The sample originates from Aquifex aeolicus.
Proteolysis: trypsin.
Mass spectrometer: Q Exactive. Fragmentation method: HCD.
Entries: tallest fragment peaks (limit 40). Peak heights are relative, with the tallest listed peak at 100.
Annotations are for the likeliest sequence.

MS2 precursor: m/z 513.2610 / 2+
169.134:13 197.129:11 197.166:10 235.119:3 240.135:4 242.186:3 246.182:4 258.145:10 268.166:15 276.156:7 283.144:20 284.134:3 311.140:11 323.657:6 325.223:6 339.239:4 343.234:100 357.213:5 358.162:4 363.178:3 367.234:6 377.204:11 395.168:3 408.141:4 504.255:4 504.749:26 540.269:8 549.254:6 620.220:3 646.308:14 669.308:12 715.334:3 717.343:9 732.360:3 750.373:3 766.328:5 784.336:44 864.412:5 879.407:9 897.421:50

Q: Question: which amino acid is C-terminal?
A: The residue is lysine (K).

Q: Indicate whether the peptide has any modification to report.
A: No, there is none to report.

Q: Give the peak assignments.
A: 235.119 b4-NH3^2; 242.186 b2; 258.145 y2-H2O; 276.156 y2; 357.213 b3; 358.162 internal LDE; 377.204 y3; 408.141 internal DEY; 504.255 p-H2O^2; 504.749 p-NH3^2; 540.269 y4; 669.308 y5; 732.360 b6-H2O; 750.373 b6; 766.328 y6-H2O; 784.336 y6; 879.407 b7; 897.421 y7

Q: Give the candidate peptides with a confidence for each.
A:
* KLDEYTEK (0.99)

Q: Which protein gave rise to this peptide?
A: N5-carboxyaminoimidazole ribonucleotide mutase (purE, O67239), residues 140 to 147.

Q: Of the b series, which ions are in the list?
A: b2, b3, b6 and b7.

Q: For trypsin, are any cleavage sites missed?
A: Yes; the enzyme missed 1, after K1.

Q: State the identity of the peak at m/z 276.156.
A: mz=276.156; ion=y2; description=the last 2 residues (EK), charge 1+